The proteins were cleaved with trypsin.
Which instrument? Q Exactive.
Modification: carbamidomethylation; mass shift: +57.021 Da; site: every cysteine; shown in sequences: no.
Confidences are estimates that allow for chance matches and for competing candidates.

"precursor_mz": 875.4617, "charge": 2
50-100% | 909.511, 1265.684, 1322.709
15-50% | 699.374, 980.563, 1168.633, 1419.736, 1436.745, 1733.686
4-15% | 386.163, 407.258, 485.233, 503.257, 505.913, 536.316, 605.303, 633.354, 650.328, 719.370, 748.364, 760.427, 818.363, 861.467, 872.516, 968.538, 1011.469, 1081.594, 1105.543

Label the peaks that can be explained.
y3 +FLK at 407.26, y4 +E at 536.32, y5 +Y at 699.37, y7 +PI at 909.51, y8 +A at 980.56, y9 +T at 1081.59, y10 +S at 1168.63, y11 +P at 1265.68, y11++ at 633.35, y12 +G at 1322.71, y13 +N at 1436.75, b5 at 485.23, y13-NH3 at 1419.74

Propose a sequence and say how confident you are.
{"VDVNGPSTAPIYEFLK": 0.99}